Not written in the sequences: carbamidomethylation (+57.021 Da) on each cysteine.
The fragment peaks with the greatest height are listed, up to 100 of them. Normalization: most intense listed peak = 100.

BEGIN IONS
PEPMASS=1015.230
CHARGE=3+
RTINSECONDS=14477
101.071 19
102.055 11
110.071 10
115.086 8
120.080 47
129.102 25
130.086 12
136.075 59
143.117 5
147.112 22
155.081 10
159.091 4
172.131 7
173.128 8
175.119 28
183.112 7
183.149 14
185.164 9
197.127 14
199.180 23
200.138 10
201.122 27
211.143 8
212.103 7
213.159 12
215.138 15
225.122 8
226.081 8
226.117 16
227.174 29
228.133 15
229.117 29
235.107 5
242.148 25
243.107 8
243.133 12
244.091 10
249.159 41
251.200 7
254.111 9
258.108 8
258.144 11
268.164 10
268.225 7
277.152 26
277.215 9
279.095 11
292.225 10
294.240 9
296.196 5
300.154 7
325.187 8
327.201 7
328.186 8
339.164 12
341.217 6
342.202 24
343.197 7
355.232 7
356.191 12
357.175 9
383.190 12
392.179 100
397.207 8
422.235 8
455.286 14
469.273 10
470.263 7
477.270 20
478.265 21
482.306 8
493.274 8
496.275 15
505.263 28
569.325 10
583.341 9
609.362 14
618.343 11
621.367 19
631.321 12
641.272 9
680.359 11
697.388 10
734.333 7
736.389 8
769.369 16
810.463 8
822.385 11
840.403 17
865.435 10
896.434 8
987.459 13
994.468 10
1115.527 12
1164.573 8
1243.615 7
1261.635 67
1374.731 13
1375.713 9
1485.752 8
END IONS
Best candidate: LYDIILQNLVELLQLPGLEEDKAFQK as its M+1 isotope
Reliability: medium, 80%
Alternatives: none close
Precursor neutral mass: 3042.668 Da (M+1 peak)
Ion assignments: 147.112 (y1), 422.235 (y3), 493.274 (y4), 621.367 (y5), 736.389 (y6), 865.435 (y7), 994.468 (y8), 1164.573 (y10), 1261.635 (y11), 631.321 (y11^2+), 1374.731 (y12), 277.152 (b2), 392.179 (b3), 505.263 (b4), 618.343 (b5), 129.102 (y1-18), 130.086 (y1-17), 258.144 (y2-17), 1243.615 (y11-18), 1485.752 (y13-17), 249.159 (a2), 477.270 (a4), 268.164 (int LPG), 300.154 (int GLE), 327.201 (int NLV), 342.202 (int DII), 355.232 (int ILQ), 356.191 (int LQN), 397.207 (int PGLE), 455.286 (int DIIL), 469.273 (int ILQN), 641.272 (int PGLEED), 101.071 (imm. Q), 102.055 (imm. E), 120.080 (imm. F), 136.075 (imm. Y)

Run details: The sample analysed here came from Homo sapiens. Sample conditions: strain: HUVEC (primary human umbilical vein endothelial cells); material: endothelial cells; treatment: interleukin 1-beta; extract: nuclear protein fraction; method: label-free DDA, Q Exactive. enzyme=trypsin. Precursors were fragmented using HCD.